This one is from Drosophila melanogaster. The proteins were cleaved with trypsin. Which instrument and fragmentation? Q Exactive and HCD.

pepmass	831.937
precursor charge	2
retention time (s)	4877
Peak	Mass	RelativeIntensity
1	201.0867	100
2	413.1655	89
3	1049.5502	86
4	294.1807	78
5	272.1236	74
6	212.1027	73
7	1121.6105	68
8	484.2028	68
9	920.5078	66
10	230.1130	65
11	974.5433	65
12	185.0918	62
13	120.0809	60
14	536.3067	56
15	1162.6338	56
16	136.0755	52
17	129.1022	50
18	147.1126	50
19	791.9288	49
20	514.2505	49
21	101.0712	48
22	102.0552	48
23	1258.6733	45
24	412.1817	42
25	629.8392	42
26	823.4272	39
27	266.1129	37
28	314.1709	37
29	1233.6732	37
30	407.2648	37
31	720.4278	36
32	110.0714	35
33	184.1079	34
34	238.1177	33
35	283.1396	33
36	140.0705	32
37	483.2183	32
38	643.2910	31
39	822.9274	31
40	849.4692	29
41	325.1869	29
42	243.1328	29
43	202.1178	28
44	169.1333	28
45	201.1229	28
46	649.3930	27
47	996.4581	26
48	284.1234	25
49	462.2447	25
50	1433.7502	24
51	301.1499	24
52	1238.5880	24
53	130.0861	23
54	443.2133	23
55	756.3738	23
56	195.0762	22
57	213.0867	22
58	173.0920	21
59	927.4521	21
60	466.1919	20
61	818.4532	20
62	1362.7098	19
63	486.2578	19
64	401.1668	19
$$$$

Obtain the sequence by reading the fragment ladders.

The precursor's neutral mass is 1661.859 Da, given m/z 831.937 and charge 2+.

The y-ion series, read from the C-terminus, with a start of 19.018 (water plus a proton):
y1 147.1126: +128.0948 = K
y2 294.1807: +147.0681 = F
y3 407.2648: +113.0841 = L/I
y4 536.3067: +129.0419 = E
y5 649.3930: +113.0863 = L/I
y6 720.4278: +71.0348 = A
y7 849.4692: +129.0414 = E
y8 920.5078: +71.0386 = A
y9 1049.5502: +129.0424 = E
y10 1162.6338: +113.0836 = L/I
y11 1233.6732: +71.0394 = A
y12 1362.7098: +129.0366 = E
y13 1433.7502: +71.0404 = A
Intact peptide (MH+) less the final y ion: 229.12 = a gap (could be Q + T, in either order)

b series, read from the N-terminus, starting from a proton (1.007):
b2 230.1130: +229.1057 = a gap (could be Q + T, in either order)
b3 301.1499: +71.0369 = A

Result: <229.1057>AEALEAEALELFK, incomplete where a mass is shown. L stands for leucine or isoleucine, which have the same mass.

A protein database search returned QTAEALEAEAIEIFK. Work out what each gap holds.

229.1057 = QT (calculated 229.106)
Total: 1661.851 Da calculated, 1661.859 Da from the precursor.

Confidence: 0.90
Ion assignments: 147.1126 (y1), 294.1807 (y2), 407.2648 (y3), 536.3067 (y4), 649.3930 (y5), 720.4278 (y6), 849.4692 (y7), 920.5078 (y8), 1049.5502 (y9), 1162.6338 (y10), 1233.6732 (y11), 1362.7098 (y12), 1433.7502 (y13), 230.1130 (b2), 301.1499 (b3), 129.1022 (y1-H2O), 130.0861 (y1-NH3), 212.1027 (b2-H2O), 213.0867 (b2-NH3), 283.1396 (b3-H2O), 284.1234 (b3-NH3), 412.1817 (b4-H2O), 413.1655 (b4-NH3), 483.2183 (b5-H2O), 484.2028 (b5-NH3), 996.4581 (b10-H2O), 1238.5880 (b12-H2O), 101.0712 (a1), 202.1178 (a2), 822.9274 (p-H2O^2+), 173.0920 (TA internal), 201.0867 (AE internal), 243.1328 (LE internal), 272.1236 (AEA internal), 314.1709 (EAL internal), 401.1668 (EAEA internal), 443.2133 (EALE internal), 102.0552 (imm E), 120.0809 (imm F), 823.4272 (p-H2O^2+ isotope)